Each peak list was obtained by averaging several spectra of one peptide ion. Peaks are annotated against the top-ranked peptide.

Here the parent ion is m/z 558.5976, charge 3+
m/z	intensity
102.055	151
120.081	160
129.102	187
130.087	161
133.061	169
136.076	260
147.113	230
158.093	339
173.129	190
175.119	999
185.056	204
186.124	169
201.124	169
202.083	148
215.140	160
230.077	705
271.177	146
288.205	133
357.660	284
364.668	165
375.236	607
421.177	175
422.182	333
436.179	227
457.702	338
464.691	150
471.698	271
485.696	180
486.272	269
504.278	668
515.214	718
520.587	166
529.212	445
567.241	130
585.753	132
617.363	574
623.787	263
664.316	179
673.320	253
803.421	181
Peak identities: 175.119 is y1+ +R | 288.205 is y2+ +L | 375.236 is y3+ +S | 504.278 is y4+ +E | 617.363 is y5+ +L | 803.421 is y7+ +GE | 567.241 is y9++ +YE(k) | 623.787 is y10++ +I | 673.320 is y11++ +V | 230.077 is b2+ +DN | 158.093 is y1-NH3+ | 271.177 is y2-NH3+ | 486.272 is y4-H2O+ | 664.316 is y11-H2O++ | 202.083 is a2+ | 173.129 is internal-SL-CO | 201.124 is internal-SL | 102.055 is imm E | 136.076 is imm Y
Candidate: DNVVIYEGELESLR and a potassium ion in place of a proton (+37.956 Da), position not fixed by the fragments
P(correct): 99%
Lower-ranked matches: n/a
Source protein: Translation initiation factor IF-2 (infB, P0A705)
Location: 833-846
Species: Escherichia coli

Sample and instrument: Organism(s): Escherichia coli. MS/MS fragmentation: HCD.